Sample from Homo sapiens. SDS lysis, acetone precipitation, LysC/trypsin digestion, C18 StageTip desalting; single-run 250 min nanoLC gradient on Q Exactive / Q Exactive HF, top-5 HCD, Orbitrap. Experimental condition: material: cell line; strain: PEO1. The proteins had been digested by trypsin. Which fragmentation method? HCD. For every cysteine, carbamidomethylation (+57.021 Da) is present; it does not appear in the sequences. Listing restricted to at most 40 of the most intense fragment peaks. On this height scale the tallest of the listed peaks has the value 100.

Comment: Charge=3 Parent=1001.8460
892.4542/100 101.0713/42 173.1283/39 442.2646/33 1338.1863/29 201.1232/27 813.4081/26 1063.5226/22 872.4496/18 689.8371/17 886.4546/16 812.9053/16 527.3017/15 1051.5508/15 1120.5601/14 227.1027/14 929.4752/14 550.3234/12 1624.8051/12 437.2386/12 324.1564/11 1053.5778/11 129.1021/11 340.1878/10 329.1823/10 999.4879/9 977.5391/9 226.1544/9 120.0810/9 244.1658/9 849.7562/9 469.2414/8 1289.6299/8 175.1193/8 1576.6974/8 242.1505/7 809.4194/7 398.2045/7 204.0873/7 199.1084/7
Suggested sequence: SLQPPELIGAMLEPTDEEPKEEKPPTK
How sure: strong
Lower-ranked matches: none
Mods: none | Monoisotopic mass: 3002.5158 Da | Error: +0.1 ppm | Protein's organism: Homo sapiens | Order not fixed by the main ion series: S1-L2, P4-I8, G9-A10, M11-E13, P14-E18, P19-K23, P24-K27
Fragment assignments: 101.0713: imm(Q), 129.1021: y1-H2O, 173.1283: a2, 201.1232: b2, 242.1505: int. IGA, 324.1564: int. PPE, 329.1823: b3, 340.1878: int. PEL, 437.2386: int. PPEL, 442.2646: y4, 527.3017: y9 2+, 550.3234: int. PPELI, 812.9053: y14 2+, 813.4081: y14 2+ 13C, 892.4542: y24 3+, 999.4879: y17 2+, 1053.5778: y9, 1063.5226: y19 2+, 1120.5601: b11-NH3, 1338.1863: y24 2+, 1624.8051: y14